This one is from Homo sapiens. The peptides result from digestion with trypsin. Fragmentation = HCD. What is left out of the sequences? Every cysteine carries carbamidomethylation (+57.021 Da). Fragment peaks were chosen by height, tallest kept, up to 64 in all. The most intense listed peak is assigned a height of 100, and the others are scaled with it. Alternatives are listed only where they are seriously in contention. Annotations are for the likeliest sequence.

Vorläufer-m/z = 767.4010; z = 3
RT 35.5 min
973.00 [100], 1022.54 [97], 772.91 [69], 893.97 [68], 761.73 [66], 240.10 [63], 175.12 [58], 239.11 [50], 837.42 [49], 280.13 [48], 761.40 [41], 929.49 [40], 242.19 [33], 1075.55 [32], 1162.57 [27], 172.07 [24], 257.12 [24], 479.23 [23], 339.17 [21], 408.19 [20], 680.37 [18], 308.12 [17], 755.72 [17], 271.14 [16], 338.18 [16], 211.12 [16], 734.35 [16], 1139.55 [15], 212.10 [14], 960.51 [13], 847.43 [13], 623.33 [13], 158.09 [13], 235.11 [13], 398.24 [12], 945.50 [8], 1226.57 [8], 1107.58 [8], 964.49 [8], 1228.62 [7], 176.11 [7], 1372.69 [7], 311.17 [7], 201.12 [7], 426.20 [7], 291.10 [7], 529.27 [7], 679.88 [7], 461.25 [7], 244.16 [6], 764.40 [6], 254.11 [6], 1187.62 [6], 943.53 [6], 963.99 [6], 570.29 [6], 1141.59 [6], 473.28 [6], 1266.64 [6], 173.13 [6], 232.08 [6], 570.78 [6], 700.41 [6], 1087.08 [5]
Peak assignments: 175.12 y1, 473.28 y4, 945.50 y8, 623.33 y11^2+, 679.88 y12^2+, 772.91 y14^2+, 837.42 y15^2+, 893.97 y16^2+, 929.49 y17^2+, 973.00 y18^2+, 1022.54 y19^2+, 257.12 b2, 158.09 y1-NH3, 1141.59 y10-NH3, 1228.62 y11-NH3, 764.40 y14-NH3^2+, 963.99 y18-H2O^2+, 964.49 y18-NH3^2+, 239.11 b2-H2O, 240.10 b2-NH3, 338.18 b3-H2O, 339.17 b3-NH3, 426.20 b4-NH3, 761.40 p-H2O^3+, 761.73 p-NH3^3+, 173.13 int LS-CO, 201.12 int LS
Rank 1: QQVSALEGELSGRTEELAQVR, 99%
Mods: none
Elemental formula: C95H162N30O36
Calculated mass: 2299.1768 Da
Precursor error: +1.9 ppm
Explained intensity: 63%
Cleavages seen: 11 of 20
Neutral mass: 2299.181 Da